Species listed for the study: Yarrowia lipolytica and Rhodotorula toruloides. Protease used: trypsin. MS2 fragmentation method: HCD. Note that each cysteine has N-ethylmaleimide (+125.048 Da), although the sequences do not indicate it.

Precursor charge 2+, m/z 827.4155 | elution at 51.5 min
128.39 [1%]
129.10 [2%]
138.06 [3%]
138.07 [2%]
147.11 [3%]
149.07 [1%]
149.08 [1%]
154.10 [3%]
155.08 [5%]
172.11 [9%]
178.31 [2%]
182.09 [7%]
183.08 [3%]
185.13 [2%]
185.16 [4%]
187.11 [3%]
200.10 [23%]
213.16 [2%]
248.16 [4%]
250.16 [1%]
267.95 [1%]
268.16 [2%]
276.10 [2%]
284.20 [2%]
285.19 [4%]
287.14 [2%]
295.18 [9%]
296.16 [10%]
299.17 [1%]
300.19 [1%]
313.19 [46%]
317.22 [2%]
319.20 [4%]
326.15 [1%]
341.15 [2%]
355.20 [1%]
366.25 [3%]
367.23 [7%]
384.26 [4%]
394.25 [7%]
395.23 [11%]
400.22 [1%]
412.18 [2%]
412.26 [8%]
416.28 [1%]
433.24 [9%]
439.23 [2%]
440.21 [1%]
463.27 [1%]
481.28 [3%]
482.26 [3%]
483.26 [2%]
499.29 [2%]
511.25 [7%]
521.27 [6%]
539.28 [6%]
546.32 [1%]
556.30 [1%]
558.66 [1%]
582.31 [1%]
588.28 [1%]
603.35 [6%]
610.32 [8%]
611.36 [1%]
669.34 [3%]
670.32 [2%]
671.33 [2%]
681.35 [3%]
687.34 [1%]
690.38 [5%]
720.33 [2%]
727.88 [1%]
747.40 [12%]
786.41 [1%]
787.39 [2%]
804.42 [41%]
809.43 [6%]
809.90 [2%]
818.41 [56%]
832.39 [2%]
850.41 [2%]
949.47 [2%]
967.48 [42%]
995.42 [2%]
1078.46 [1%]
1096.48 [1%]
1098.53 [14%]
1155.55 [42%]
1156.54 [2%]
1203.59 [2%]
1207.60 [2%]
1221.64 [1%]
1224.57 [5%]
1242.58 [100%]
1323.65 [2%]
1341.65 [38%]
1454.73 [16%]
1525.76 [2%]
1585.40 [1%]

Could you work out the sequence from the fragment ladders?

Precursor m/z 827.4155 at 2+ works out to 1652.816 Da neutral mass.

y series read C-terminus first; origin at water plus a proton (19.018):
y1 147.11: +128.09 = K
y2 248.16: +101.05 = T
y3 319.20: +71.04 = A
y4 433.24: +114.04 = N
y5 546.32: +113.08 = L/I
y6 603.35: +57.03 = G
y7 690.38: +87.03 = S
y8 747.40: +57.02 = G
y9 804.42: +57.02 = G
y10 967.48: +163.06 = Y
y11 1098.53: +131.05 = M
y12 1155.55: +57.02 = G
y13 1242.58: +87.03 = S
y14 1341.65: +99.07 = V
y15 1454.73: +113.08 = L/I
y16 1525.76: +71.03 = A
Delta mass, final y ion to intact peptide (MH+): 128.06 = Q

b series, reading in from the N-terminus, initial value a proton (1.007):
b2 200.10: +199.09 = a gap consistent with A + Q
b3 313.19: +113.09 = L/I
b4 412.26: +99.07 = V
b5 499.29: +87.03 = S
b6 556.30: +57.01 = G
b7 687.34: +131.04 = M
b8 850.41: +163.07 = Y

The peptide in the match is QALVSGMYGGSGLNATK, at 1652.819 Da by calculation. Caveat: nothing in these steps tells L from I.

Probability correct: 0.99
Annotation: y(1)-H2O = 129.10 | y(1) = 147.11 | a(2) = 172.11 | b(2)-H2O = 182.09 | b(2)-NH3 = 183.08 | internal AL = 185.13 | internal LV-CO = 185.16 | internal VS = 187.11 | b(2) = 200.10 | internal LV = 213.16 | y(2) = 248.16 | internal SGM = 276.10 | internal ALV = 284.20 | a(3) = 285.19 | internal NAT = 287.14 | b(3)-H2O = 295.18 | b(3)-NH3 = 296.16 | internal LNA = 299.17 | internal LVS = 300.19 | b(3) = 313.19 | y(3) = 319.20 | a(4) = 384.26 | b(4)-H2O = 394.25 | b(4)-NH3 = 395.23 | internal LNAT = 400.22 | b(4) = 412.26 | y(4) = 433.24 | b(5)-H2O = 481.28 | b(5)-NH3 = 482.26 | b(5) = 499.29 | b(6)-NH3 = 539.28 | y(5) = 546.32 | b(6) = 556.30 | y(6) = 603.35 | b(7)-H2O = 669.34 | b(7)-NH3 = 670.32 | y(14)(2+) = 671.33 | b(7) = 687.34 | y(7) = 690.38 | y(15)(2+) = 727.88 | y(8) = 747.40 | y(9)-H2O = 786.41 | y(9)-NH3 = 787.39 | y(9) = 804.42 | precursor-H2O(2+) = 818.41 | b(8)-H2O = 832.39 | b(8) = 850.41 | y(10)-H2O = 949.47 | y(10) = 967.48 | y(11) = 1098.53 | y(12) = 1155.55 | b(13)-H2O = 1203.59 | y(13)-H2O = 1224.57 | y(13) = 1242.58 | y(14) = 1341.65 | y(15) = 1454.73 | y(16) = 1525.76